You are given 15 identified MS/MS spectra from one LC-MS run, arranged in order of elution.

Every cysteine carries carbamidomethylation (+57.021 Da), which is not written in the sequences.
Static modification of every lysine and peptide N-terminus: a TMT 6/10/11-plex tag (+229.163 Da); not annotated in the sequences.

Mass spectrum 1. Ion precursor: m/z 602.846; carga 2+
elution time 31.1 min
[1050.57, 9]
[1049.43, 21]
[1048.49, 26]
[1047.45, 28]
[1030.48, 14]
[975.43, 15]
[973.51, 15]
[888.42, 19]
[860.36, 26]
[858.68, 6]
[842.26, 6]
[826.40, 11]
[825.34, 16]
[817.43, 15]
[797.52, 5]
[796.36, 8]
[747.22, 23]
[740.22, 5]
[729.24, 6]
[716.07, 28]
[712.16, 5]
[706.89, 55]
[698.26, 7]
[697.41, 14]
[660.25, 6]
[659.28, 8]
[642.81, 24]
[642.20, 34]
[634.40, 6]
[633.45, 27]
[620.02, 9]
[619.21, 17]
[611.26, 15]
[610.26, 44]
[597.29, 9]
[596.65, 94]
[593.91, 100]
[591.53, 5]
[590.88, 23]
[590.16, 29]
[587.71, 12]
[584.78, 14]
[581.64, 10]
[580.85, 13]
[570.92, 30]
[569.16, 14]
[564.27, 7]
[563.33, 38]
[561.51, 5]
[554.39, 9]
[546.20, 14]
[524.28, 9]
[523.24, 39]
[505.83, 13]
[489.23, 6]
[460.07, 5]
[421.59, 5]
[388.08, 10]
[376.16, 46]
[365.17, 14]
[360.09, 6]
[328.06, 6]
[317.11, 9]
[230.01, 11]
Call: SATGNSILGR - very high, 99%
Theoretical neutral mass: 1203.6774 Da
Precursor neutral mass: 1203.677 Da
Fragment annotation: y6 = 659.28 | y8 = 817.43 | y9 = 888.42 | b1 = 317.11 | b2 = 388.08 | b3 = 489.23 | b4 = 546.20 | b5 = 660.25 | b6 = 747.22 | b7 = 860.36 | b8 = 973.51 | b9 = 1030.48 | y3-NH3 = 328.06 | b6-H2O = 729.24 | b7-H2O = 842.26 | a2 = 360.09 | b5-H2O or y6-NH3 = 642.20 | p-H2O²⁺ = 593.91

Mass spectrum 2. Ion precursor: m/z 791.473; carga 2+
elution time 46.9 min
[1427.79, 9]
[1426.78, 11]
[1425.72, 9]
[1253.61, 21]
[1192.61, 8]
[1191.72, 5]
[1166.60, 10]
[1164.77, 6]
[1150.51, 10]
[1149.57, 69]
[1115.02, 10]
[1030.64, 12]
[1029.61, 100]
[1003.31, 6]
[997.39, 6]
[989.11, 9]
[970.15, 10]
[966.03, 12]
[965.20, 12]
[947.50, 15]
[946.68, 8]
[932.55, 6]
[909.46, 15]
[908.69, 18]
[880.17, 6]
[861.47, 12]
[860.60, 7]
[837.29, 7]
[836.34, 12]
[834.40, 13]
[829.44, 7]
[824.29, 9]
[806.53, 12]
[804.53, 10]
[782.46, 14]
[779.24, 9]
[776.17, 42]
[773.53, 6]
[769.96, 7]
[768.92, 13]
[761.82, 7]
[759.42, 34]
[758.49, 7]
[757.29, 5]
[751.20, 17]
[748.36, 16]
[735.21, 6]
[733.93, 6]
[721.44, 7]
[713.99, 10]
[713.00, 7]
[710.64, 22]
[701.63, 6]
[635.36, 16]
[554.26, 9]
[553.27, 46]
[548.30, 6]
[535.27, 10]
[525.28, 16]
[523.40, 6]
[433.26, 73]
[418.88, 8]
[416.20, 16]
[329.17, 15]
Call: VSHPALLSDGK - very high, 99%
Theoretical neutral mass: 1580.9292 Da
Precursor neutral mass: 1580.931 Da
Fragment annotation: y2 = 433.26 | y3 = 548.30 | y4 = 635.36 | y5 = 748.36 | y6 = 861.47 | y7 = 932.55 | y8 = 1029.61 | y9 = 1166.60 | y10 = 1253.61 | b1 = 329.17 | b2 = 416.20 | b3 = 553.27 | b5 = 721.44 | b6 = 834.40 | b7 = 947.50 | b9 = 1149.57 | b3-H2O = 535.27 | a3 = 525.28 | p-H2O²⁺ = 782.46 | b3 M+1 = 554.26 | y8 M+1 = 1030.64 | b9 M+1 = 1150.51

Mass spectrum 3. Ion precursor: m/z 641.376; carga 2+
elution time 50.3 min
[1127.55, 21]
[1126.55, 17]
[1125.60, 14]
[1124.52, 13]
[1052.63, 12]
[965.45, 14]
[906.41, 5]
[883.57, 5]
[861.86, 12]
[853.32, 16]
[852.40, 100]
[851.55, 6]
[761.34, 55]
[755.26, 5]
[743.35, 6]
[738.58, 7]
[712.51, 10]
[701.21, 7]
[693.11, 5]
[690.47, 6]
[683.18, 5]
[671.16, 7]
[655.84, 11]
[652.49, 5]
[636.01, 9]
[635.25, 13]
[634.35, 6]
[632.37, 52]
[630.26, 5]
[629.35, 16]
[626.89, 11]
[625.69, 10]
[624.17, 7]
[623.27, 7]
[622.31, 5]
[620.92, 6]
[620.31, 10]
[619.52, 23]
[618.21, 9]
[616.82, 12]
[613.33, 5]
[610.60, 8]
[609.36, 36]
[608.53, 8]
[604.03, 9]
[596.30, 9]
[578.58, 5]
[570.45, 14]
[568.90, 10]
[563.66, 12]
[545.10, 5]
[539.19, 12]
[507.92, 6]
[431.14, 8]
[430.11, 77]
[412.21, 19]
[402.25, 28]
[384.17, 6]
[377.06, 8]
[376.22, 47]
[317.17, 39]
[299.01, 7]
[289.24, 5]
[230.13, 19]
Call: SLPDTYK - high, 90%
Theoretical neutral mass: 1280.7382 Da
Precursor neutral mass: 1280.737 Da
Fragment annotation: y1 = 376.22 | y2 = 539.19 | y4 = 755.26 | y5 = 852.40 | y6 = 965.45 | b1 = 317.17 | b2 = 430.11 | b5 = 743.35 | b6 = 906.41 | y3-H2O = 622.31 | y3-NH3 = 623.27 | b2-H2O = 412.21 | a1 = 289.24 | a2 = 402.25 | p-H2O²⁺ = 632.37 | y1 M+1 = 377.06 | b2 M+1 = 431.14 | y5 M+1 = 853.32

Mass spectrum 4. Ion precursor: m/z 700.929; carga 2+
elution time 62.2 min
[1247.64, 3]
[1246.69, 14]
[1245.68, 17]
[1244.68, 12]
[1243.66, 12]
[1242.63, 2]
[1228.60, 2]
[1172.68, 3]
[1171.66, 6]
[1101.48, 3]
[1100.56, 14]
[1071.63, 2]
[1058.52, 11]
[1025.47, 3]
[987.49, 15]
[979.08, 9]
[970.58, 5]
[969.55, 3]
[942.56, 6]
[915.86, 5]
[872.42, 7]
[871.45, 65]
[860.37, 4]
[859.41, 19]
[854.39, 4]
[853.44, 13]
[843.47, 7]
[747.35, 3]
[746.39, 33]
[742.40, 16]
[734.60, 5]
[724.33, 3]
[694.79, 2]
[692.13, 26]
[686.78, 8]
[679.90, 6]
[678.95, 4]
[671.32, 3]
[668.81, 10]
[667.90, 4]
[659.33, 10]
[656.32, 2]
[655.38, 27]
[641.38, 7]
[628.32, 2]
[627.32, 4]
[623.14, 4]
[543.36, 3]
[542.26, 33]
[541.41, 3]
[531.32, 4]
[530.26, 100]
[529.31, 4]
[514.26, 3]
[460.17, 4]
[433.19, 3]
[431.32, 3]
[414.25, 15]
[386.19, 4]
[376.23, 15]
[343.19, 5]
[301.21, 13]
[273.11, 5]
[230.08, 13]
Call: ALQLSEPGK - very high, 99%
Theoretical neutral mass: 1399.8441 Da
Precursor neutral mass: 1399.843 Da
Fragment annotation: y1 = 376.23 | y2 = 433.19 | y3 = 530.26 | y4 = 659.33 | y5 = 746.39 | y6 = 859.41 | y7 = 987.49 | y8 = 1100.56 | b1 = 301.21 | b2 = 414.25 | b3 = 542.26 | b4 = 655.38 | b5 = 742.40 | b6 = 871.45 | b8 = 1025.47 | y4-H2O = 641.38 | y7-H2O = 969.55 | y7-NH3 = 970.58 | b5-H2O = 724.33 | b6-H2O = 853.44 | a1 = 273.11 | a2 = 386.19 | a3 = 514.26 | a6 = 843.47 | p-H2O²⁺ = 692.13 | y3 M+1 = 531.32 | b3 M+1 = 543.36 | b4 M+1 = 656.32 | y5 M+1 = 747.35 | y6 M+1 = 860.37 | b6 M+1 = 872.42 | y8 M+1 = 1101.48

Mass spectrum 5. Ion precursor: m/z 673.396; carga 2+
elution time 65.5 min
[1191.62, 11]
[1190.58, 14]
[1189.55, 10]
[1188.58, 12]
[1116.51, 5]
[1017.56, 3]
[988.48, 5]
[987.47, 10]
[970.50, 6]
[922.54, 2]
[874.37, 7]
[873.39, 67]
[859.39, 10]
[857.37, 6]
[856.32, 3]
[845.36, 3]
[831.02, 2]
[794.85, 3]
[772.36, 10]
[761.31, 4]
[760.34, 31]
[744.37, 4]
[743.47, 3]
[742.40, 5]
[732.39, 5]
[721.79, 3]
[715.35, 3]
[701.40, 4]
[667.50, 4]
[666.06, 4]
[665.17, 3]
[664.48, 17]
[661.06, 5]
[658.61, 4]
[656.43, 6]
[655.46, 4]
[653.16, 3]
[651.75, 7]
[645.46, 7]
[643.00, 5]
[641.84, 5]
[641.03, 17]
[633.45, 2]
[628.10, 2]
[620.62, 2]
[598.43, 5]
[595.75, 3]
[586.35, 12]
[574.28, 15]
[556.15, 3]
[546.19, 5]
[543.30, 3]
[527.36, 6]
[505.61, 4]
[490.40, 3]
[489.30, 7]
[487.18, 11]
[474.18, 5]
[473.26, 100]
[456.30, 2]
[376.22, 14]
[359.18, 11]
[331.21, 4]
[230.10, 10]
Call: EQSWIPK - very high, 99%
Theoretical neutral mass: 1344.7807 Da
Precursor neutral mass: 1344.777 Da
Fragment annotation: y1 = 376.22 | y2 = 473.26 | y3 = 586.35 | y4 = 772.36 | y5 = 859.39 | y6 = 987.47 | b1 = 359.18 | b2 = 487.18 | b3 = 574.28 | b4 = 760.34 | b5 = 873.39 | y2-NH3 = 456.30 | b3-H2O = 556.15 | b4-H2O = 742.40 | b5-NH3 = 856.32 | a1 = 331.21 | a3 = 546.19 | a5 = 845.36 | p-H2O²⁺ = 664.48 | y2 M+1 = 474.18 | b4-H2O M+1 = 743.47 | b4 M+1 = 761.31 | b5 M+1 = 874.37 | y6 M+1 = 988.48

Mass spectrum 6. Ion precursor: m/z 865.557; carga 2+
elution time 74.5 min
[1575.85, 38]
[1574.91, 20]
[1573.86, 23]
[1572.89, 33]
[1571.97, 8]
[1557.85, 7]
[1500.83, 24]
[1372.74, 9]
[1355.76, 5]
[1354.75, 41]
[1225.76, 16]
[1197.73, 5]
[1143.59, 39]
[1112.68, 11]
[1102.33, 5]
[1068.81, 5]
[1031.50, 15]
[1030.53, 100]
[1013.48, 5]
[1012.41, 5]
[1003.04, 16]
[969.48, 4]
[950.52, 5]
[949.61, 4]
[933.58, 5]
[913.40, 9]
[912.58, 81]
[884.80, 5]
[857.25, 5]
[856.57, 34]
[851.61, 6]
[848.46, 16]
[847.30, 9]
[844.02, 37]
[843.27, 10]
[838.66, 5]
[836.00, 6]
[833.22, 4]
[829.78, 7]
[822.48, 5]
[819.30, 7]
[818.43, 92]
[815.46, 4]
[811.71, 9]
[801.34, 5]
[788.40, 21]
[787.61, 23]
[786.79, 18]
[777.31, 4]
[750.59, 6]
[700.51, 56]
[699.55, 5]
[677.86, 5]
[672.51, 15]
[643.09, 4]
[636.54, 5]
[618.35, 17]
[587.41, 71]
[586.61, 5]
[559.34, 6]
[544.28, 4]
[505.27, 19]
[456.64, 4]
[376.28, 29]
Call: KIPDTVLEK - very high, 99%
Theoretical neutral mass: 1729.0958 Da
Precursor neutral mass: 1729.099 Da
Fragment annotation: y1 = 376.28 | y2 = 505.27 | y3 = 618.35 | y5 = 818.43 | y6 = 933.58 | y7 = 1030.53 | y8 = 1143.59 | b1 = 587.41 | b2 = 700.51 | b4 = 912.58 | b6 = 1112.68 | b7 = 1225.76 | b8 = 1354.75 | b8²⁺ = 677.86 | y4-H2O = 699.55 | a1 = 559.34 | a2 = 672.51 | a7 = 1197.73 | p-H2O²⁺ = 856.57 | y5 M+1 = 819.30 | b4 M+1 = 913.40 | y7 M+1 = 1031.50 | b8 M+1 = 1355.76

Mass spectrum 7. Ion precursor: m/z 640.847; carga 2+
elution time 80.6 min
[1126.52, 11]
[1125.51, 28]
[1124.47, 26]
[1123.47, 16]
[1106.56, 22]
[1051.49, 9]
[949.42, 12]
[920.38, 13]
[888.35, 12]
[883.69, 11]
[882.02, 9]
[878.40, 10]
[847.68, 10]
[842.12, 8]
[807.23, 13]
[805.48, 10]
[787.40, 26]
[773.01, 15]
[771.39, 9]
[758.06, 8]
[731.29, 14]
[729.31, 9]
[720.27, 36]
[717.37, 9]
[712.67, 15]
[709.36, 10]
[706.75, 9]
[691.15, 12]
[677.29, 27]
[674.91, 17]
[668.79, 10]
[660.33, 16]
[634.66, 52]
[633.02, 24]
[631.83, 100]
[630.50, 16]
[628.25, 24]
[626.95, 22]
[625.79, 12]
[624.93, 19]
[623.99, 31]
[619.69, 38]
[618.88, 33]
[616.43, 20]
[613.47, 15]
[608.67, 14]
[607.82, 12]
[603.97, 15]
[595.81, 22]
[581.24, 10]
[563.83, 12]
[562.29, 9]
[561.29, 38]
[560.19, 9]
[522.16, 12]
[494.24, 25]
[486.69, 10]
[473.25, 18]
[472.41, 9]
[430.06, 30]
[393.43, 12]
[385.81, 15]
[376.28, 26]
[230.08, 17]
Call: YTPESLWR - very high, 98%
Theoretical neutral mass: 1279.6764 Da
Precursor neutral mass: 1279.679 Da
Fragment annotation: y4 = 561.29 | y6 = 787.40 | y7 = 888.35 | b2 = 494.24 | b4 = 720.27 | b6 = 920.38 | b7 = 1106.56 | p-H2O²⁺ = 631.83 | y4 M+1 = 562.29

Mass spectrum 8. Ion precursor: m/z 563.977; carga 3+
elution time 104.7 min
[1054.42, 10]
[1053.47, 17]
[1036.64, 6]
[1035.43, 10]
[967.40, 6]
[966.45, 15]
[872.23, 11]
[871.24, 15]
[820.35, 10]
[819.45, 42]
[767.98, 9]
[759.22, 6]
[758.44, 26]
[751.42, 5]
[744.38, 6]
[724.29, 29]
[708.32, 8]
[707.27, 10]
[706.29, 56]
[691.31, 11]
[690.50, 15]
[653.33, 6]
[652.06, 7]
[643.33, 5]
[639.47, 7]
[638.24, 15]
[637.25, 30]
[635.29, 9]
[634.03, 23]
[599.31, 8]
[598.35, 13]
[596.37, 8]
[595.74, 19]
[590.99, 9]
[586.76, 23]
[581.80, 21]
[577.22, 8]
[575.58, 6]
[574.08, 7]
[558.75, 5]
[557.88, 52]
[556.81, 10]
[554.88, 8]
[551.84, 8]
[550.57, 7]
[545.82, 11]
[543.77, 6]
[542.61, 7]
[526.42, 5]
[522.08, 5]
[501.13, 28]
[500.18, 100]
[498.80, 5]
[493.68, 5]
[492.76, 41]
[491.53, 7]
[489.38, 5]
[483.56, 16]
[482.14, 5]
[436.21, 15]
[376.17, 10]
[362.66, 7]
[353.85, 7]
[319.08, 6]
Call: ALYELFSHPVER - very high, 99%
Theoretical neutral mass: 1688.9089 Da
Precursor neutral mass: 1688.909 Da
Fragment annotation: y4 = 500.18 | y5 = 637.25 | y5²⁺ = 319.08 | y6 = 724.29 | y6²⁺ = 362.66 | y7 = 871.24 | y7²⁺ = 436.21 | y8²⁺ = 492.76 | b3 = 577.22 | b4 = 706.29 | b5 = 819.45 | b6 = 966.45 | b7 = 1053.47 | b8²⁺ = 595.74 | b11²⁺ = 758.44 | y4-H2O = 482.14 | b8-H2O²⁺ = 586.76 | b9-H2O²⁺ = 635.29 | y4 M+1 = 501.13 | y5 M+1 = 638.24 | b4 M+1 = 707.27 | b5 M+1 = 820.35 | b7 M+1 = 1054.42

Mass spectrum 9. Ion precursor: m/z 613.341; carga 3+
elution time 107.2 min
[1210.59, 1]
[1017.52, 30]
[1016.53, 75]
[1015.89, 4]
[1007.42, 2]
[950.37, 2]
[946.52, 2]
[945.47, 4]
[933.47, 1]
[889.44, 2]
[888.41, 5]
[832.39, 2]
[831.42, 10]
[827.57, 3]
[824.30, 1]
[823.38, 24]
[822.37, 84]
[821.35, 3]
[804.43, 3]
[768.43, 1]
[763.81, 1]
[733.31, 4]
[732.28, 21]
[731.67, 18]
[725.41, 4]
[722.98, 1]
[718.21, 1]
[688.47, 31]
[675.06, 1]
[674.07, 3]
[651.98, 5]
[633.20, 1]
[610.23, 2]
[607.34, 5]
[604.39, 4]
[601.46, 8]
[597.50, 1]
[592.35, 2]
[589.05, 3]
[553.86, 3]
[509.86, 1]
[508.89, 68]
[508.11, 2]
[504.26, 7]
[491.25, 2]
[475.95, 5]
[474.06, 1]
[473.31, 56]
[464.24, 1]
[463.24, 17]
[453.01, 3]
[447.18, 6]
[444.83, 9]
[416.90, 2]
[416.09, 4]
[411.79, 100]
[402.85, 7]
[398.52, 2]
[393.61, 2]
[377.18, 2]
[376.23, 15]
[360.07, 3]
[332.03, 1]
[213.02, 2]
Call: EPLYVGGAPDFSK - very high, 99%
Theoretical neutral mass: 1837.0027 Da
Precursor neutral mass: 1837.001 Da
Fragment annotation: y1 = 376.23 | y2 = 463.24 | y3 = 610.23 | y4 = 725.41 | y5 = 822.37 | y5²⁺ = 411.79 | y6²⁺ = 447.18 | y7²⁺ = 475.95 | y8 = 1007.42 | y8²⁺ = 504.26 | y9²⁺ = 553.86 | b5 = 831.42 | b6 = 888.41 | b6²⁺ = 444.83 | b7 = 945.47 | b7²⁺ = 473.31 | b8 = 1016.53 | b8²⁺ = 508.89 | b11²⁺ = 688.47 | y5-H2O = 804.43 | b12²⁺ or y12-H2O²⁺ = 731.67 | y1 M+1 = 377.18 | y2 M+1 = 464.24 | y5 M+1 = 823.38 | b5 M+1 = 832.39 | b6 M+1 = 889.44 | b7 M+1 = 946.52 | b8 M+1 = 1017.52

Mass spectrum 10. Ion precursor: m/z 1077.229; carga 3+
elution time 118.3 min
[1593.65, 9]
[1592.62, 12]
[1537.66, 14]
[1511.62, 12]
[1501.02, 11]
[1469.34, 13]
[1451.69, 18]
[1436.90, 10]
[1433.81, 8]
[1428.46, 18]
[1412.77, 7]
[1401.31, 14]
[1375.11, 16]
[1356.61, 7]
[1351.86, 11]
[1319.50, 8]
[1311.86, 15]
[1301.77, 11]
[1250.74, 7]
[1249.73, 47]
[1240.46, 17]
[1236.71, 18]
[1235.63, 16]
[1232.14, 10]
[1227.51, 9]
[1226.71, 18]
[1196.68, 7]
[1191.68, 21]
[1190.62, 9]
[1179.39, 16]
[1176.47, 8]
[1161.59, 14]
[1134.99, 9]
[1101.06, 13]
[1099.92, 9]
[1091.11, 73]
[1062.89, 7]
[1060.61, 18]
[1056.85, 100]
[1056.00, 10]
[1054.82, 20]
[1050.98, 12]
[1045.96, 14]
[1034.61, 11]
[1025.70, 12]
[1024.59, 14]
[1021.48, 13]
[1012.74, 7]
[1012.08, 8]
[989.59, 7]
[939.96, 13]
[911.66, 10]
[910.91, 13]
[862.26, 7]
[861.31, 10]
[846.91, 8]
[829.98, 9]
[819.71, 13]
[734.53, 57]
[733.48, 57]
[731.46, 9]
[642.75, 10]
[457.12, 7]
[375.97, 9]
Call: VTPNGYTLDQCIQTGVDNPGHPFIK - high, 90%
Theoretical neutral mass: 3228.6643 Da
Precursor neutral mass: 3228.665 Da
Fragment annotation: y4 = 733.48 | y7 = 1024.59 | y18²⁺ = 1134.99 | y24²⁺ = 1451.69 | b6 = 861.31 | b9 = 1190.62 | b14²⁺ = 910.91 | b15²⁺ = 939.96 | y9-H2O = 1235.63 | y9-NH3 = 1236.71 | b6 M+1 = 862.26

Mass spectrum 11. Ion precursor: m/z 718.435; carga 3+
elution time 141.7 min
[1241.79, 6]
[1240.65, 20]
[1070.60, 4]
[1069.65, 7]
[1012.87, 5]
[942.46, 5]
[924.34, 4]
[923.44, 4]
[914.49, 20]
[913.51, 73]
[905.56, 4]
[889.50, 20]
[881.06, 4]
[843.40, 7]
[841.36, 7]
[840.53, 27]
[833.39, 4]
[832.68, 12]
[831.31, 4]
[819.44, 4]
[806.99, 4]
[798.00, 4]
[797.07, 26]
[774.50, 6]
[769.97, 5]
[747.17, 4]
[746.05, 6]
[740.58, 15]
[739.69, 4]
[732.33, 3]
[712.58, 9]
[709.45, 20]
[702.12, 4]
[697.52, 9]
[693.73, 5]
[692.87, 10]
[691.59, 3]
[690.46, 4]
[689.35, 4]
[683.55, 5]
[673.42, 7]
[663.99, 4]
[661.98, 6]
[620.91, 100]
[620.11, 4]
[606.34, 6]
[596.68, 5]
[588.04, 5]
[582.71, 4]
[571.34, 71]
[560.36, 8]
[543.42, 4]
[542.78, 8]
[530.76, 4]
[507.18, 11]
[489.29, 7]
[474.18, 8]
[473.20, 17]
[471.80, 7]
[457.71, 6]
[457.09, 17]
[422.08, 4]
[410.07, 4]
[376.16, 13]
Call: TIAEQAVAAGVPVEVIK - very high, 99%
Theoretical neutral mass: 2152.2873 Da
Precursor neutral mass: 2152.283 Da
Fragment annotation: y1 = 376.16 | y2 = 489.29 | y6 = 913.51 | y6²⁺ = 457.09 | y8 = 1069.65 | y10²⁺ = 606.34 | b6 = 843.40 | b7 = 942.46 | b8²⁺ = 507.18 | b9²⁺ = 542.78 | b11 = 1240.65 | b11²⁺ = 620.91 | b15²⁺ = 832.68 | b16²⁺ = 889.50 | b10²⁺ or y9²⁺ = 571.34 | p-H2O³⁺ = 712.58 | y8 M+1 = 1070.60 | b11 M+1 = 1241.79

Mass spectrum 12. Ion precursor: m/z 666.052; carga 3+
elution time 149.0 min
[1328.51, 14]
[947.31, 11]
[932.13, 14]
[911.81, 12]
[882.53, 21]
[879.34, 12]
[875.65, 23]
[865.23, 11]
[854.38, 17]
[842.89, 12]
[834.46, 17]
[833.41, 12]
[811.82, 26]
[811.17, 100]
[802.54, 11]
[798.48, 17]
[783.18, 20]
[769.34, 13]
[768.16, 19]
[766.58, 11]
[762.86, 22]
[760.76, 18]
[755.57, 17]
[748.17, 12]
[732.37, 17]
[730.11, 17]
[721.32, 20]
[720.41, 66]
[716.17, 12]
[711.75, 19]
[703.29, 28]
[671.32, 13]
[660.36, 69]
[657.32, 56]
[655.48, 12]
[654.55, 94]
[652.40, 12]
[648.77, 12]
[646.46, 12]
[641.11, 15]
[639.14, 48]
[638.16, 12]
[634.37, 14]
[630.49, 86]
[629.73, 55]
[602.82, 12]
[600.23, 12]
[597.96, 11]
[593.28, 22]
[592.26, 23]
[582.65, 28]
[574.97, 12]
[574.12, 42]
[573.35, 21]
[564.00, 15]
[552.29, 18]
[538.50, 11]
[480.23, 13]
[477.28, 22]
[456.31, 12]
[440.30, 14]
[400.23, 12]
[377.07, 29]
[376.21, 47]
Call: ATVAVYLESLQDTK - very high, 99%
Theoretical neutral mass: 1995.1294 Da
Precursor neutral mass: 1995.134 Da
Fragment annotation: y1 = 376.21 | y2 = 477.28 | y3 = 592.26 | y4 = 720.41 | y5 = 833.41 | b5 = 671.32 | b6 = 834.46 | b9²⁺ = 582.65 | b10²⁺ = 639.14 | b12²⁺ = 760.76 | b13²⁺ = 811.17 | y9-H2O²⁺ = 654.55 | b10-H2O²⁺ = 629.73 | y4-NH3 or b11²⁺ = 703.29 | p-H2O³⁺ = 660.36 | y4 M+1 = 721.32

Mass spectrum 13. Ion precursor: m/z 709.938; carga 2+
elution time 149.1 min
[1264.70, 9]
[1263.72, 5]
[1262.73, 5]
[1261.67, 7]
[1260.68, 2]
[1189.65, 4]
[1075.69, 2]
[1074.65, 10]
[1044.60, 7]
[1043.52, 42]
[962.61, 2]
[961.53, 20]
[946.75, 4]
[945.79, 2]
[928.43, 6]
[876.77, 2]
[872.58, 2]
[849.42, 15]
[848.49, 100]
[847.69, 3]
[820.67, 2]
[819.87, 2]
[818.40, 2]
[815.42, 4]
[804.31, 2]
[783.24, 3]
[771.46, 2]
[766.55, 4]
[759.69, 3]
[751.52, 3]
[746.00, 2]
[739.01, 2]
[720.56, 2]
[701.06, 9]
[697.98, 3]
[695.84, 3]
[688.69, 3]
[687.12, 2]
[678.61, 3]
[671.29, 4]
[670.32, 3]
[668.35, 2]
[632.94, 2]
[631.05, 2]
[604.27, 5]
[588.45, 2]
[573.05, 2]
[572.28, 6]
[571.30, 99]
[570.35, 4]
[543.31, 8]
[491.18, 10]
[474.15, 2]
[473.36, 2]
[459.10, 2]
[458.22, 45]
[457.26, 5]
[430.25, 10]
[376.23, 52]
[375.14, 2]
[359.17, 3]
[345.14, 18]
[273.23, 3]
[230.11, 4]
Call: DIIPFIDK - very high, 99%
Theoretical neutral mass: 1417.8586 Da
Precursor neutral mass: 1417.861 Da
Fragment annotation: y1 = 376.23 | y2 = 491.18 | y3 = 604.27 | y4 = 751.52 | y5 = 848.49 | y6 = 961.53 | y7 = 1074.65 | b1 = 345.14 | b2 = 458.22 | b3 = 571.30 | b4 = 668.35 | b5 = 815.42 | b6 = 928.43 | b7 = 1043.52 | y1-NH3 = 359.17 | a2 = 430.25 | a3 = 543.31 | p-H2O²⁺ = 701.06 | b2 M+1 = 459.10 | b3 M+1 = 572.28 | y5 M+1 = 849.42 | y6 M+1 = 962.61 | b7 M+1 = 1044.60 | y7 M+1 = 1075.69

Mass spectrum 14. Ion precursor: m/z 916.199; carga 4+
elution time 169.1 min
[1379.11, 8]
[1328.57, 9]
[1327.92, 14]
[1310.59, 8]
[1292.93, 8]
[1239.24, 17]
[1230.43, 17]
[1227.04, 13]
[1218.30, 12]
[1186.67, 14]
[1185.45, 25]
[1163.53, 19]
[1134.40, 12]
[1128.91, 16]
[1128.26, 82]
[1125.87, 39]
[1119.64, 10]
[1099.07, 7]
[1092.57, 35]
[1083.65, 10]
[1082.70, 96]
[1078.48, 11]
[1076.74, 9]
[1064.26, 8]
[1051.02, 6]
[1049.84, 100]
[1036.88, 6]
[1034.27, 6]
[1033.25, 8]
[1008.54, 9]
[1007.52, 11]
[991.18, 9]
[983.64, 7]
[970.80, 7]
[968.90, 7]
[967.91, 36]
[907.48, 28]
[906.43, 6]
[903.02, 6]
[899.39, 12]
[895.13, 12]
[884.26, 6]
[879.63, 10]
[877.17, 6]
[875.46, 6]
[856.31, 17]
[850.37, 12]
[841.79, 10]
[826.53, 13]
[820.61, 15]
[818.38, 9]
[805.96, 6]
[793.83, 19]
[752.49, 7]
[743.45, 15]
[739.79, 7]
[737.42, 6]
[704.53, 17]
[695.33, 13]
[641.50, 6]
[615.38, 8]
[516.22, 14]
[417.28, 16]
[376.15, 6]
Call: FTYDQDGEPIQTFHFQAPTMATYQVVELR - very high, 99%
Theoretical neutral mass: 3660.7762 Da
Precursor neutral mass: 3660.767 Da
Fragment annotation: y3 = 417.28 | y4 = 516.22 | y5 = 615.38 | y6 = 743.45 | y7 = 906.43 | y8 = 1007.52 | y9 = 1078.48 | y11 = 1310.59 | y12²⁺ = 704.53 | y13²⁺ = 739.79 | y19²⁺ = 1134.40 | y21²⁺ = 1239.24 | y21³⁺ = 826.53 | b3 = 641.50 | b5 = 884.26 | b8 = 1185.45 | b16²⁺ = 1092.57 | b17²⁺ = 1128.26 | b19²⁺ = 1227.04 | b20²⁺ = 1292.93 | b21²⁺ = 1327.92

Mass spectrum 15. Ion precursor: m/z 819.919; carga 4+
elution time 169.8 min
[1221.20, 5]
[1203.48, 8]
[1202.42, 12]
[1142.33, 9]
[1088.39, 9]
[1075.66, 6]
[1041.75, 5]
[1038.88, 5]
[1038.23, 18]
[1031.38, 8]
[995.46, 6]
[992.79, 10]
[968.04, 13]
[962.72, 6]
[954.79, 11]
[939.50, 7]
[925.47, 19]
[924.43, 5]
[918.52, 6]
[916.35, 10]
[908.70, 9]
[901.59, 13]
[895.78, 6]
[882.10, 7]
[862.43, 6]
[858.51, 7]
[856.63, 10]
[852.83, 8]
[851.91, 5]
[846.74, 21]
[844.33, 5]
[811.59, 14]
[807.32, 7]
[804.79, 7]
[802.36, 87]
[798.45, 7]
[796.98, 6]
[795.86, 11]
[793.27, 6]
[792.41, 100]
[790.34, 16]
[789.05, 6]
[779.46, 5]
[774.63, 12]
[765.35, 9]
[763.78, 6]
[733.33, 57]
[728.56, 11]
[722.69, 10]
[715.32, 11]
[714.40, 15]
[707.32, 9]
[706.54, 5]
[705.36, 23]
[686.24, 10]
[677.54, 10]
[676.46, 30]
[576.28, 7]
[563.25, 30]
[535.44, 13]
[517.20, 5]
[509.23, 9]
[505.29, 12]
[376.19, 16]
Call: SCFEYTANPAGYNPSISIVGTLEAEK - high, 90%
Theoretical neutral mass: 3275.6426 Da
Precursor neutral mass: 3275.647 Da
Fragment annotation: y1 = 376.19 | y2 = 505.29 | y3 = 576.28 | y4 = 705.36 | y8 = 1075.66 | y15²⁺ = 925.47 | y18²⁺ = 1038.23 | b5 = 916.35 | b7 = 1088.39 | b8 = 1202.42 | b13²⁺ = 852.83 | b14²⁺ = 901.59 | b21-H2O²⁺ = 1221.20 | y4 M+1 = 706.54 | b8 M+1 = 1203.48

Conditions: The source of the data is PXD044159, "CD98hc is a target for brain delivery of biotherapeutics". Sample species: Homo sapiens. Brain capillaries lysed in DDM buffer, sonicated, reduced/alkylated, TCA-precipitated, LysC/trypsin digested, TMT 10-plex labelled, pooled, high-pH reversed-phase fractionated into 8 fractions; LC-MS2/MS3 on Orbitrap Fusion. The peptides come from proteins digested with trypsin. MS2 spectra: CID, acquired on Orbitrap Fusion. Low-resolution MS/MS; allow 0.5 m/z on fragment masses.